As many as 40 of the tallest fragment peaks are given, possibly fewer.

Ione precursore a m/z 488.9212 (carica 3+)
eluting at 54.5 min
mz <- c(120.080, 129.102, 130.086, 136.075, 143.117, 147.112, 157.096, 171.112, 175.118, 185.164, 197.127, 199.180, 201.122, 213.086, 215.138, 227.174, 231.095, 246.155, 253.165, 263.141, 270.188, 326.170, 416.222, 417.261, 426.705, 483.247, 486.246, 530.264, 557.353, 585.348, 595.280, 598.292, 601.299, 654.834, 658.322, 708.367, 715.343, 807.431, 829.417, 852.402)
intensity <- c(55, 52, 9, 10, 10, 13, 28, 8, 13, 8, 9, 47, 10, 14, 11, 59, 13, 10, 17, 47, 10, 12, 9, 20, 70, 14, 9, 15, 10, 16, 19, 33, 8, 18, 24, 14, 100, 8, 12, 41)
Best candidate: (+43.01)-LLTEIHGGAGGPSGR
Probability correct: 99%
Not ruled out: n/a
PTMs: carbamylation on the N-terminus
Molecular formula: C61H101N21O21
Calculated monoisotopic mass: 1463.7481 Da
Mass error: -4.3 ppm
Protein: Ubiquitin-conjugating enzyme E2 S (UBE2S, Q16763)
Protein positions: 150-164
Taxon: Homo sapiens
Observed mass: 1463.742 Da
Order taken from the database: T3-E4, P12-G14
Interpreted peaks: 175.118 = y1+ +R, 416.222 = y4+ +PSG, 530.264 = y6+ +GG, 601.299 = y7+ +A, 658.322 = y8+ +G, 715.343 = y9+ +G, 852.402 = y10+ +H, 426.705 = y10++, 483.247 = y11++ +I, 598.292 = y13++ +TE, 654.834 = y14++ +L, 157.096 = b1+ +(+43.01)-L, 807.431 = b7+, 129.102 = a1+, 197.127 = LT-H2O internal, 213.086 = TE-H2O internal, 215.138 = LT internal, 231.095 = TE internal

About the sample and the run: The sample originates from Homo sapiens. Sample details: run type: fraction series; strain: HEK293; material: cells; dose: 1 mg peptide; fraction: 03. The sample was digested using trypsin. Tandem mass spectra were obtained by HCD.